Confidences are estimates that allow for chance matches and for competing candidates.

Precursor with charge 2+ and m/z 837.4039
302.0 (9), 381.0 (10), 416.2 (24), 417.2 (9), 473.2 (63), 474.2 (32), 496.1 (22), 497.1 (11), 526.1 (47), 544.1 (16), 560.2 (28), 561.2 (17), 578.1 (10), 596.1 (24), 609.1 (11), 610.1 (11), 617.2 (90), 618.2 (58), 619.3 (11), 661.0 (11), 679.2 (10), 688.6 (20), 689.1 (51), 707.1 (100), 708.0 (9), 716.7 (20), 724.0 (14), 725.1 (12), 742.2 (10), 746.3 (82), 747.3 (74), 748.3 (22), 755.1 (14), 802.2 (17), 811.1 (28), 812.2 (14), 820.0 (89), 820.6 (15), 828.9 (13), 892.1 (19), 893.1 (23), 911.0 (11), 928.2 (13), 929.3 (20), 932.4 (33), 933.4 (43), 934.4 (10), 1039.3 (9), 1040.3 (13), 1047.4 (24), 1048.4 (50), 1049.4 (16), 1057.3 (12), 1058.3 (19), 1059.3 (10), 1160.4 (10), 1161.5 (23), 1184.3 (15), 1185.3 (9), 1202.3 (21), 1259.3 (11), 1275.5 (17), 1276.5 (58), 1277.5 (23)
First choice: ELGVDLDSVEGSGPSGR (very strong, 99%)
Modifications: none | Formula: C68H112N20O29 | Monoisotopic mass: 1672.7904 Da | Mass error: +1.7 ppm | Matched intensity: 25% | Bonds covered: 9 of 16 | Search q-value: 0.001 | From protein: Dihydrolipoamide S-acetyltransferase (dsa, Q9HN75) | Residues: 119-135 | Organism: Halobacterium salinarum | Measured neutral mass: 1672.793 Da
Labelled peaks: 416.2 [y4] | 417.2 [y4 iso1] | 473.2 [y5] | 560.2 [y6] | 617.2 [y7] | 742.2 [b7] | 746.3 [y8] | 932.4 [y10] | 1047.4 [y11] | 1057.3 [b10] | 1160.4 [y12] | 1275.5 [y13]

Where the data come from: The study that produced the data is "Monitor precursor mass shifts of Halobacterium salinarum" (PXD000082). Species listed for the study: Halobacterium salinarum and Homo sapiens. Experimental condition: strain: NRC-1; material: gas vesicle-depleted cell lysate; medium: complex Halobacterium medium with trace metals (CM+). Digestion protease: trypsin. MS/MS on LTQ Orbitrap, fragmentation by CID. Low-resolution MS/MS; allow 0.5 m/z on fragment masses.